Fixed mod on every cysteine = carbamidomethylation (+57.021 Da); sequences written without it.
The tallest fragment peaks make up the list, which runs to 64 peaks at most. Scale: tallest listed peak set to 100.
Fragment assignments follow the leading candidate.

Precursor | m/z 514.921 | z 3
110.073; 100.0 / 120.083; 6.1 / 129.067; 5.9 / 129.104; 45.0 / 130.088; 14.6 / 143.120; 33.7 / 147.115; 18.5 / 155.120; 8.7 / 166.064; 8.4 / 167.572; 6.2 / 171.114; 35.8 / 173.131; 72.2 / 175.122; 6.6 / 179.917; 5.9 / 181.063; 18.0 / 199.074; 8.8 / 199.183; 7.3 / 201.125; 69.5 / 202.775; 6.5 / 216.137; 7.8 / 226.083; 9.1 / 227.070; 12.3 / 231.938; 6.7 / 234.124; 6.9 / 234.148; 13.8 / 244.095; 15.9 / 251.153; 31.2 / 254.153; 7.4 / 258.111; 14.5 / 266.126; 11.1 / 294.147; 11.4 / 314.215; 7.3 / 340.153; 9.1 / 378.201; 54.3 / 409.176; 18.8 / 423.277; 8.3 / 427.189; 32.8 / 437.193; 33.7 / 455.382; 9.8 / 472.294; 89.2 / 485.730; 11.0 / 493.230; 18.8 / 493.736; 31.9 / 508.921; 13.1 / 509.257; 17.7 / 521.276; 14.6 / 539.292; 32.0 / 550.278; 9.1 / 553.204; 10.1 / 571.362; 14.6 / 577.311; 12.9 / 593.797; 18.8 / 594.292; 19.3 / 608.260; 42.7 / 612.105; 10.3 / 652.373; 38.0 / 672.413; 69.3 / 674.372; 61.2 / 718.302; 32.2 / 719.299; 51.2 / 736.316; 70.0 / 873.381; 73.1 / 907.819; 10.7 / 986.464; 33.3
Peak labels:
ion	m/z
Imm-H	110.073
y8	873.381
internal LS-CO	173.131
y7	736.316
internal LS	201.125
y4	378.201
y1-H2O	129.104
y6	608.260
b6-H2O	652.373
y8++	437.193
y9	986.464
b4-NH3	427.189
y7-H2O	718.302
b5-H2O	539.292
y9++	493.736
internal LH	251.153
y5	493.230
y11++	593.797
y1	147.115
parent-H2O+++ iso1	509.257
b2	244.095
y1-NH3	130.088
y2	234.148
parent-H2O+++	508.921
b2-NH3	227.070
internal HQ	266.126
b3-NH3	340.153
y10++	550.278
b2-H2O	226.083
y2-H2O	216.137
Potential peptides:
* QDLSILHQDDGSSK (99%)
Elemental formula: C63H103N19O26 | Calculated monoisotopic mass: 1541.7322 Da | Share of listed intensity explained: 61% | Cleavages seen: 11 of 13 | Protein match: Homeobox protein PKNOX1 (PKNOX1, P55347) | Position in protein: 247-260 | Species: Homo sapiens

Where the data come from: Taxon: Homo sapiens. Fragmented by HCD.